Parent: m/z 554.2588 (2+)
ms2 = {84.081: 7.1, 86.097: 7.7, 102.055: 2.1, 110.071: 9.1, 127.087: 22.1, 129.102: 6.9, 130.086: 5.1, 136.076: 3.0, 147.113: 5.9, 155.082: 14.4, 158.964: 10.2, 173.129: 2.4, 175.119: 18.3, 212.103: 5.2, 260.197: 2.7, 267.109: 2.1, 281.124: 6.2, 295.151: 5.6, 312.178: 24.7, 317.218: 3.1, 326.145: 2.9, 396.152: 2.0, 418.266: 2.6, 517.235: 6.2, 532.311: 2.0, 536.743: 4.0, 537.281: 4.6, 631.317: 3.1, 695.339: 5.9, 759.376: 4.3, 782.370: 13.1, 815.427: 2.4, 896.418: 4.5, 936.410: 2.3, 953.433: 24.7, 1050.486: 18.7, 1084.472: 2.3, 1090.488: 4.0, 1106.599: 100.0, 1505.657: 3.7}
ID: GPGNSM[Dioxidation]NTGLK, probability 90%
PTMs: dioxidation on M6 | Molecular formula: C43H74N14O18S | Theoretical neutral mass: 1106.5026 Da | Error: +0.4 ppm | Backbone bonds with an ion: 10 of 10 | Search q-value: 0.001
Peak identities: 84.081 is imm K-NH3 | 86.097 is imm L/I | 127.087 is a2 | 129.102 is y1-H2O | 130.086 is y1-NH3 | 147.113 is y1 | 155.082 is b2 | 212.103 is b3 | 260.197 is y2 | 317.218 is y3 | 326.145 is b4 | 396.152 is b5-NH3 | 418.266 is y4 | 517.235 is y10-NH3++ | 532.311 is y5 | 695.339 is y6 | 782.370 is y7 | 896.418 is y8 | 936.410 is y9-NH3 | 953.433 is y9 | 1050.486 is y10

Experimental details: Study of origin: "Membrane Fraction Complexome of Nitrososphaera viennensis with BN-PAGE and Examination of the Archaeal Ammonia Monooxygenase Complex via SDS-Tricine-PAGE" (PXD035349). Source species: Nitrososphaera viennensis EN76. The study characterises the membrane protein complexes of the ammonia-oxidizing archaeon Nitrososphaera viennensis to determine the subunit composition of the ammonia monooxygenase (AMO) complex. Membrane proteins from bioreactor-grown cells were separated by blue native PAGE, and gel bands were analysed by proteomics. The main AMO band was further resolved by SDS-Tricine-PAGE, and an AmoC band was digested with trypsin, chymotrypsin or GluC to distinguish AmoC homologs. Sample conditions: strain: EN76; material: membrane fraction; medium: freshwater medium with ammonium chloride and pyruvate; setting: continuous bioreactor culture; extract: n-dodecyl-beta-D-maltoside solubilised membrane proteins, gel bands. The protease here was trypsin. Which instrument? Q Exactive HF. The software merged each recognised isotope cluster into one peak at charge 1.